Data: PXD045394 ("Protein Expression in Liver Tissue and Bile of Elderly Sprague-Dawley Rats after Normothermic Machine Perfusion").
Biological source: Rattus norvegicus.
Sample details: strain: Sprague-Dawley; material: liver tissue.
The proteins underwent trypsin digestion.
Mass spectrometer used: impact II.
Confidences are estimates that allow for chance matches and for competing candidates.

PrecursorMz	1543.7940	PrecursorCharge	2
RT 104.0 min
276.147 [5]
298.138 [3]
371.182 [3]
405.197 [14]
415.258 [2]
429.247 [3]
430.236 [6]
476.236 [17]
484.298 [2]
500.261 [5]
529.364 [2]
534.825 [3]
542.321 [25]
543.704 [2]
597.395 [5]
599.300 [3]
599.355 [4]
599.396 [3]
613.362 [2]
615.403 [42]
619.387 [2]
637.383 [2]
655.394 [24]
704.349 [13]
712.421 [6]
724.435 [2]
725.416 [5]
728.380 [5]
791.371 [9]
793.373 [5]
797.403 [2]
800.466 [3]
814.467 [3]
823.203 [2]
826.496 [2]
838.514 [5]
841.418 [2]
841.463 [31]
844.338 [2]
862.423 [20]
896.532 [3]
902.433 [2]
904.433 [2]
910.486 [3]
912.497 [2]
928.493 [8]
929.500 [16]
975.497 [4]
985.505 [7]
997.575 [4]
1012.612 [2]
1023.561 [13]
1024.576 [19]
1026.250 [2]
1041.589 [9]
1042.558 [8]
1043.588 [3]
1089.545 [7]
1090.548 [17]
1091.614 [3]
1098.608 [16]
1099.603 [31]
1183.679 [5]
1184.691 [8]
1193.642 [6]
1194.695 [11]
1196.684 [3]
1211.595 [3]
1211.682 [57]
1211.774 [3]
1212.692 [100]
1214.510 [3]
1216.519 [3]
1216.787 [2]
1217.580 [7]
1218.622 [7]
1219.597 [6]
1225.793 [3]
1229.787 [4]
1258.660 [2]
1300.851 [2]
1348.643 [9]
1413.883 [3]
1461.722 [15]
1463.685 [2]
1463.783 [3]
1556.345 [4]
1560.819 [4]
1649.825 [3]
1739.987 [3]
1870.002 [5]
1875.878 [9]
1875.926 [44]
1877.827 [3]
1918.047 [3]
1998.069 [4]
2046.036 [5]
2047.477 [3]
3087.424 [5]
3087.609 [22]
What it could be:
1. LISEVIGESLGIPMSVLMGANIASEVAEEK | 99%
Modifications: none
Calculated monoisotopic mass: 3085.5927 Da
Precursor error: -6.2 ppm
Intensity explained: 43%
Organism: Rattus norvegicus
Residues whose order the peaks leave open: L1-V5, P13-S15, G19-A20, E25-V26, E28-K30
Explained peaks:
ion	m/z
b12	1211.682
y18	1875.926
b8	841.463
b5	542.321
b6	655.394
y8	862.423
y4	476.236
b11	1098.608
y14	1461.722
y3	405.197
b10-18	1023.561
y6	704.349
y13	1348.643
b10	1041.589
y7	791.371
b9	928.493
y10	1089.545
y12	1217.580
b7	712.421
b18	1870.002
y20	2046.036
y15	1560.819
y9	975.497
b20	1998.069
b9-18	910.486
b6-18	637.383